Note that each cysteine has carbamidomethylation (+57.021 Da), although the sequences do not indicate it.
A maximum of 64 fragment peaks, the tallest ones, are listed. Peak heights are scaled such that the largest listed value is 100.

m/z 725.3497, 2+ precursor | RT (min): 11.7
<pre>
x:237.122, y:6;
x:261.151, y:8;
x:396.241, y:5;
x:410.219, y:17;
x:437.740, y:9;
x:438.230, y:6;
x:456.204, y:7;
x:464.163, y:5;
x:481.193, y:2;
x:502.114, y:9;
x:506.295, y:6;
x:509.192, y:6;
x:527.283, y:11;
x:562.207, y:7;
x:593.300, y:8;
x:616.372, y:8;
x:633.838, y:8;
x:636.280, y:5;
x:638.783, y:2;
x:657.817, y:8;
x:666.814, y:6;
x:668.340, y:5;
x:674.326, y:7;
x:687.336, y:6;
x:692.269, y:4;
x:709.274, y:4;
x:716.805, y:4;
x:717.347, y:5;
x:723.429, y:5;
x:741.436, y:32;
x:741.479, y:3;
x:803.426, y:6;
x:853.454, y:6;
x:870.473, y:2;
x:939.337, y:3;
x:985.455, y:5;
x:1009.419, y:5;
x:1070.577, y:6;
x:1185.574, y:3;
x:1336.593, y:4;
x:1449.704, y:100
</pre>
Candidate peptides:
  TYDEAEPQRVNK (prob. 99%)
Calculated mass: 1448.6896 Da | Precursor mass error: -3.3 ppm | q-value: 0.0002 | Protein match: Dual-specificity RNA pseudouridine synthase RluF (CCNA_00898, A0A0H3C4W2) | Location: 6-17 | Measured neutral mass: 1448.685 Da
Peak labels: a2 (237.12), y2 (261.15), a4 (481.19), b4 (509.19), b5-H2O (562.21), y10 2+ (593.30), b6 (709.27), y6 (741.44), y7-NH3 (853.45), y7 (870.47), y9 (1070.58), y10 (1185.57), prec (1449.70)

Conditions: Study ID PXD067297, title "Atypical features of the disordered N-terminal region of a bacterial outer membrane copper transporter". The sample analysed here came from Caulobacter vibrioides NA1000. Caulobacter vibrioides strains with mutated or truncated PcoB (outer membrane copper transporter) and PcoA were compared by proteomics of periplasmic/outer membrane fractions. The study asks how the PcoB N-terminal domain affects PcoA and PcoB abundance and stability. For digestion, trypsin was used. Measurements were performed with timsTOF Pro as the instrument.